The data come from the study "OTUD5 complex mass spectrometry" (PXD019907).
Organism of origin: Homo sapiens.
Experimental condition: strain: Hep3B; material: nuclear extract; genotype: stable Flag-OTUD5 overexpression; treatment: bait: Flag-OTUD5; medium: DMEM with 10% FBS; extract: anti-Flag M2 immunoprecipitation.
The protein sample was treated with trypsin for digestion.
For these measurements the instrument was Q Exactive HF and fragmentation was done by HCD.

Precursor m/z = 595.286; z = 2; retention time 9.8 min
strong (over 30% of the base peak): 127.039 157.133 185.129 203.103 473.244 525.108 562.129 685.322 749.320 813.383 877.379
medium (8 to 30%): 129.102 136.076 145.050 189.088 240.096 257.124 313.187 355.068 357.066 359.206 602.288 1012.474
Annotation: 203.103 (y2), 359.206 (y3), 473.244 (y4), 602.288 (y5), 749.320 (y6), 877.379 (y7), 185.129 (b2), 313.187 (b3), 685.322 (y6-CH4SO), 813.383 (y7-CH4SO), 1012.474 (y9-CH4SO), 157.133 (a2), 257.124 (int QQ)
Match: LAQQM(ox)ENRPS
Estimated confidence: 0.99
PTMs: oxidation on M5
Calculated monoisotopic mass: 1188.5557 Da
Share of listed intensity explained: 60%
Precursor neutral mass: 1188.557 Da
Termini: one end was not made by the enzyme
Order taken from the database: L1-A2, P9-S10